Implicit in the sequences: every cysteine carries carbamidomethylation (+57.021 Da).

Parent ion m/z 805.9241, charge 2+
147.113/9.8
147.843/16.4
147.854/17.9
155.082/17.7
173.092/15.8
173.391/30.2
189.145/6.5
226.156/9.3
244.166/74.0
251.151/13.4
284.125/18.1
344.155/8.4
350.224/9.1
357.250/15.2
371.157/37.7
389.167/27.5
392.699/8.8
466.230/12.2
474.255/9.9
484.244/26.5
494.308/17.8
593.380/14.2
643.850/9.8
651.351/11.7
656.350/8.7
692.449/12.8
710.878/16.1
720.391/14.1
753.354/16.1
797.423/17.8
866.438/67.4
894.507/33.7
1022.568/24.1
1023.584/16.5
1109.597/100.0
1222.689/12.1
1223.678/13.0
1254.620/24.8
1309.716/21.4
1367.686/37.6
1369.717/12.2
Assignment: ATESISQSDVVHIPK [very high]
PTMs: none
Mass error: +1.5 ppm
Intensity explained: 63%
Bonds covered: 12 of 14
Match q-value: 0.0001
Organism: Ferrimicrobium acidiphilum
Neutral mass: 1609.834 Da
Stretches of unproven order: A1-T2, S8-D9
Interpreted peaks: y1 (147.113), b2-18 (155.082), b2 (173.092), y2-18 (226.156), y2 (244.166), int. HI (251.151), b3-18 (284.125), y3 (357.250), b4-18 (371.157), b4 (389.167), b5-18 (484.244), y4 (494.308), y5 (593.380), y6 (692.449), y13-18^2 (710.878), y8 (894.507), y9 (1022.568), y10 (1109.597), y11 (1222.689), y12 (1309.716), b13 (1367.686)

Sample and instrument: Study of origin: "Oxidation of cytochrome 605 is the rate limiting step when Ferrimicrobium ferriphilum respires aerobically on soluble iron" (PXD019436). Biological source: Ferrimicrobium acidiphilum DSM 19497. Sample details: run type: fraction series; strain: DSM 19497; material: cells; fraction: basic reverse phase fraction 06. Protease: trypsin. The instrument in this experiment was Orbitrap Fusion; ions were fragmented by HCD.